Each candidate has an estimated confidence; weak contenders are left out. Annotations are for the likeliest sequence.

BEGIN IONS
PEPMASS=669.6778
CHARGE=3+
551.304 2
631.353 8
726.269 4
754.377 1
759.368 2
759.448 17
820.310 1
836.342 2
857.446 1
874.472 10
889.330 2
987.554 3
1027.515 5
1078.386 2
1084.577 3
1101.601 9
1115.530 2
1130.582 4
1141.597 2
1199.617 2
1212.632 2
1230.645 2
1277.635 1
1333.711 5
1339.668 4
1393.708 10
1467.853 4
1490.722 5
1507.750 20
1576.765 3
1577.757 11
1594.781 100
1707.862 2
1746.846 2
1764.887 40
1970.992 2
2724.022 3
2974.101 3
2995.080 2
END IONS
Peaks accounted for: 631.353: y6 | 759.448: y7 +K | 874.472: y8 +D | 987.554: y9 +I | 1101.601: y10 +N | 551.304: y10^2+ | 1230.645: y11 +E | 1393.708: y12 +Y | 1507.750: y13 +N | 754.377: y13^2+ | 1594.781: y14 +S | 1707.862: y15 +L | 1764.887: y16 +G | 857.446: y8-NH3 | 1084.577: y10-NH3 | 1212.632: y11-H2O | 1490.722: y13-NH3 | 1576.765: y14-H2O | 1577.757: y14-NH3 | 759.368: b7-H2O | 1115.530: b10-H2O
What it could be:
  EIGLSNYENIDKGNLTAR 99%
Modifications: none; Chemical formula: C85H139N25O31; Monoisotopic mass: 2006.0069 Da; Intensity explained: 84%; Protein match: Small, acid-soluble spore protein beta (sspB, Q17ZZ3); Organism: Clostridioides difficile

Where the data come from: The analysed material came from Clostridioides difficile 630. The study compares the proteomes of Peptoclostridium difficile vegetative cells and spores. 15N-labelled vegetative cells are mixed with unlabelled spores for relative quantification of proteins shared or specific to each cell form. Conditions of this sample: strain: 630; method: 15N metabolic labelling; ZIC-HILIC fractionation; nanoLC FT-ICR MS/MS. For digestion, trypsin was used.